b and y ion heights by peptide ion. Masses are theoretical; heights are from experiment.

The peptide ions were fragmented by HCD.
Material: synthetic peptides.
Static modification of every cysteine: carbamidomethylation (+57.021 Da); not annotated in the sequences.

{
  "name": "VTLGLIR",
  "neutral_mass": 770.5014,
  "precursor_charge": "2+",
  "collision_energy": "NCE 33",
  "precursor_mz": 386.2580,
  "ms2": {"175.119": [39, "y1"], "201.123": [18, "b2"], "286.200": [1, "y5²⁺"], "288.203": [7, "y2"], "401.287": [7, "y3"], "458.309": [83, "y4"], "571.393": [100, "y5"], "672.440": [62, "y6"]}
}

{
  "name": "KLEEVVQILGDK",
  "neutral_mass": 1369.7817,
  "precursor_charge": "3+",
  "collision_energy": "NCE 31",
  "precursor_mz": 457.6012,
  "ms2": {"147.113": [100, "y1"], "216.626": [3, "y4²⁺"], "242.186": [5, "b2"], "262.140": [28, "y2"], "319.161": [73, "y3"], "371.229": [5, "b3"], "432.245": [57, "y4"], "500.271": [39, "b4"], "545.329": [48, "y5"], "599.340": [54, "b5"], "673.388": [34, "y6"], "698.408": [49, "b6"], "772.456": [7, "y7"], "826.467": [22, "b7"], "939.551": [7, "b8"]}
}

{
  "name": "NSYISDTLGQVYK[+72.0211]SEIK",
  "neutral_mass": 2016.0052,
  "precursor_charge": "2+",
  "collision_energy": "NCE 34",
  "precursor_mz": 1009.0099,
  "ms2": {"147.113": [40, "y1"], "202.082": [36, "b2"], "260.197": [16, "y2"], "365.146": [100, "b3"], "389.239": [16, "y3"], "476.271": [15, "y4"], "565.262": [15, "b5"], "676.388": [34, "y5"], "839.451": [21, "y6"], "938.519": [26, "y7"], "1123.599": [40, "y9"], "1539.790": [26, "y13"]}
}

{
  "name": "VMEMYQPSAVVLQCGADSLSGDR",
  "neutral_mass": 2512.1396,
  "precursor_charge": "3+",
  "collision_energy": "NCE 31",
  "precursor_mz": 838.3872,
  "ms2": {"175.119": [60, "y1"], "231.116": [33, "b2"], "290.146": [6, "y2"], "347.167": [25, "y3"], "360.159": [41, "b3"], "434.199": [93, "y4"], "491.199": [11, "b4"], "519.219": [22, "y10²⁺"], "547.283": [27, "y5"], "583.249": [1, "y11²⁺"], "634.315": [41, "y6"], "639.791": [5, "y12²⁺"], "654.263": [16, "b5"], "749.342": [34, "y7"], "782.321": [38, "b6"], "820.380": [23, "y8"], "866.420": [14, "y17²⁺"], "877.401": [93, "y9"], "966.406": [2, "b8"], "1037.432": [100, "y10"], "1037.443": [100, "b9"], "1136.511": [12, "b10"], "1165.490": [59, "y11"], "1235.580": [3, "b11"], "1278.574": [28, "y12"], "1348.664": [3, "b12"], "1377.643": [12, "y13"], "1476.711": [3, "y14"], "1476.723": [3, "b13"], "1636.753": [1, "b14"]}
}

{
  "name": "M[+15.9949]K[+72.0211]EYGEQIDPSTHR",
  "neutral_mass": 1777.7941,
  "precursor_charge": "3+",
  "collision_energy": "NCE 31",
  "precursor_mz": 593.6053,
  "ms2": {"156.593": [1, "y2²⁺"], "175.119": [31, "y1"], "207.116": [19, "y3²⁺"], "299.159": [30, "y5²⁺"], "312.178": [5, "y2"], "348.159": [20, "b2"], "356.672": [4, "y6²⁺"], "413.226": [18, "y3"], "413.668": [3, "b6²⁺"], "477.201": [12, "b3"], "477.244": [1, "y8²⁺"], "500.258": [10, "y4"], "534.239": [6, "b8²⁺"], "570.276": [4, "y10²⁺"], "597.310": [100, "y5"], "640.265": [10, "b4"], "651.807": [3, "y11²⁺"], "697.286": [9, "b5"], "712.337": [20, "y6"], "816.387": [2, "y13²⁺"], "825.421": [5, "y7"], "826.329": [8, "b6"], "953.480": [1, "y8"], "954.387": [15, "b7"], "1067.471": [1, "b8"], "1082.522": [1, "y9"], "1139.544": [1, "y10"]}
}

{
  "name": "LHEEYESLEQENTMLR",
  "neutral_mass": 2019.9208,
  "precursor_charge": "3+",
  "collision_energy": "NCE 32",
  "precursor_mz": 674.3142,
  "ms2": {"175.119": [97, "y1"], "251.150": [41, "b2"], "288.203": [49, "y2"], "380.193": [27, "b3"], "419.243": [24, "y3"], "444.690": [1, "b7²⁺"], "446.221": [9, "y7²⁺"], "501.232": [16, "b8²⁺"], "509.235": [21, "b4"], "520.291": [36, "y4"], "565.754": [7, "b9²⁺"], "629.783": [3, "b10²⁺"], "634.334": [83, "y5"], "672.299": [31, "b5"], "763.377": [100, "y6"], "801.341": [37, "b6"], "801.850": [8, "b13²⁺"], "888.373": [67, "b7"], "891.435": [92, "y7"], "954.426": [2, "y15²⁺"], "1001.457": [42, "b8"], "1020.478": [59, "y8"], "1130.500": [19, "b9"], "1220.594": [4, "y10"], "1387.601": [4, "b11"]}
}

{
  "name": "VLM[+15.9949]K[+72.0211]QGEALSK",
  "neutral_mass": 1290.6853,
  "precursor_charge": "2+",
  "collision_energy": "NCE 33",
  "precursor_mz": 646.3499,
  "ms2": {"147.113": [57, "y1"], "213.160": [54, "b2"], "234.145": [69, "y2"], "347.229": [37, "y3"], "360.195": [36, "b3"], "418.266": [38, "y4"], "540.274": [37, "y9²⁺"], "560.311": [10, "b4"], "596.816": [17, "y10²⁺"], "604.330": [74, "y6"], "732.389": [68, "y7"], "932.505": [100, "y8"], "945.471": [10, "b8"], "1079.540": [57, "y9"]}
}

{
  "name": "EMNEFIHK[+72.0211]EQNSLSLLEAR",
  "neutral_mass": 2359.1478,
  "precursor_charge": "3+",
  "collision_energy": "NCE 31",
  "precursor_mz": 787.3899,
  "ms2": {"175.119": [67, "y1"], "188.103": [5, "y3²⁺"], "246.156": [61, "y2"], "261.090": [19, "b2"], "301.187": [4, "y5²⁺"], "375.133": [33, "b3"], "375.199": [42, "y3"], "401.245": [6, "y7²⁺"], "451.197": [5, "b7²⁺"], "488.283": [70, "y4"], "504.176": [6, "b4"], "601.367": [33, "y5"], "651.244": [1, "b5"], "688.399": [100, "y6"], "730.391": [28, "y12²⁺"], "736.827": [5, "b11²⁺"], "798.921": [33, "y13²⁺"], "801.483": [47, "y7"], "855.463": [28, "y14²⁺"], "888.515": [30, "y8"], "928.997": [17, "y15²⁺"], "993.518": [2, "y16²⁺"], "1002.558": [24, "y9"], "1101.503": [4, "b8"], "1230.546": [6, "b9"], "1259.659": [14, "y11"], "1459.775": [9, "y12"], "1596.834": [11, "y13"]}
}

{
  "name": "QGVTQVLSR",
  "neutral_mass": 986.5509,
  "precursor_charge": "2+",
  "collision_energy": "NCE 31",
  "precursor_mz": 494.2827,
  "ms2": {"175.119": [22, "y1"], "186.087": [31, "b2"], "262.151": [30, "y2"], "285.156": [41, "b3"], "352.208": [12, "y6²⁺"], "375.235": [64, "y3"], "386.203": [15, "b4"], "401.743": [3, "y7²⁺"], "474.303": [100, "y4"], "514.262": [3, "b5"], "602.362": [58, "y5"], "613.330": [4, "b6"], "703.410": [69, "y6"], "726.414": [1, "b7"], "802.478": [29, "y7"], "813.446": [2, "b8"], "859.500": [19, "y8"]}
}

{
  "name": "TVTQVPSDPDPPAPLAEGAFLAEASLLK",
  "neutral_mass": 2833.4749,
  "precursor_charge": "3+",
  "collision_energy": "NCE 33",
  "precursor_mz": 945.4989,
  "ms2": {"147.113": [60, "y1"], "187.144": [12, "y3²⁺"], "201.123": [100, "b2"], "260.197": [8, "y2"], "302.171": [9, "b3"], "430.230": [14, "b4"], "626.351": [50, "b6"], "713.383": [17, "b7"], "1234.595": [18, "b12"], "1402.685": [14, "b14"]}
}

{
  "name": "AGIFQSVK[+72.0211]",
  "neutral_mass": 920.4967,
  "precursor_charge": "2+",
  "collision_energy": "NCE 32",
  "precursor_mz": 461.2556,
  "ms2": {"129.066": [3, "b2"], "219.134": [100, "y1"], "242.150": [22, "b3"], "267.150": [1, "y4²⁺"], "318.202": [16, "y2"], "389.218": [7, "b4"], "405.234": [11, "y3"], "517.277": [4, "b5"], "533.293": [3, "y4"], "604.309": [2, "b6"], "680.361": [3, "y5"], "703.377": [3, "b7"]}
}

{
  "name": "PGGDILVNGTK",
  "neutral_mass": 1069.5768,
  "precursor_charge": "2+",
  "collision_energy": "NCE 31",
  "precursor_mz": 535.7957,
  "ms2": {"147.113": [37, "y1"], "155.081": [79, "b2"], "212.103": [24, "b3"], "248.160": [16, "y2"], "305.182": [18, "y3"], "327.130": [88, "b4"], "419.225": [55, "y4"], "440.214": [23, "b5"], "518.293": [74, "y5"], "553.298": [17, "b6"], "631.377": [43, "y6"], "652.366": [5, "b7"], "744.461": [33, "y7"], "916.510": [26, "y9"], "924.479": [1, "b10"], "973.531": [100, "y10"]}
}